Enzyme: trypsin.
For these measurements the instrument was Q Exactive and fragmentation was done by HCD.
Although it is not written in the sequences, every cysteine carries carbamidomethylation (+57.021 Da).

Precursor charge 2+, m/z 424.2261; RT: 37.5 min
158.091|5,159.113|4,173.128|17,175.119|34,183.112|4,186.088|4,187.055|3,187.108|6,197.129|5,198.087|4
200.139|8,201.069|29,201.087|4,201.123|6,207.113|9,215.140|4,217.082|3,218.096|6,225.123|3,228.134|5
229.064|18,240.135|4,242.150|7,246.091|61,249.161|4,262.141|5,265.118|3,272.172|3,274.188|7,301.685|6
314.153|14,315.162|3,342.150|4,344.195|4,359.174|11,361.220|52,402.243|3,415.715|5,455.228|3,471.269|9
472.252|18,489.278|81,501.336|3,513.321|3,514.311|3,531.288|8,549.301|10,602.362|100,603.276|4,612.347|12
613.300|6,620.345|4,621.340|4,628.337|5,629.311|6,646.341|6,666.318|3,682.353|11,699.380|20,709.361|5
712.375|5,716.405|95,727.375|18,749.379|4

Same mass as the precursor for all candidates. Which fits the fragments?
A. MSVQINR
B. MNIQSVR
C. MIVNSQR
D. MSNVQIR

MNIQSVR, labeled B. Looking at matched b and y ions, we get 3 for A, 9 for B, 3 for C and 2 for D.

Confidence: high
What each peak is:
175.119 → y1
274.188 → y2
361.220 → y3
489.278 → y4
602.362 → y5
301.685 → y5^2
716.405 → y6
246.091 → b2
359.174 → b3
158.091 → y1-NH3
344.195 → y3-NH3
471.269 → y4-H2O
472.252 → y4-NH3
699.380 → y6-NH3
229.064 → b2-NH3
342.150 → b3-NH3
218.096 → a2
415.715 → parent-NH3^2
159.113 → internal SV-CO
187.108 → internal SV
200.139 → internal NI-CO
228.134 → internal NI
242.150 → internal IQ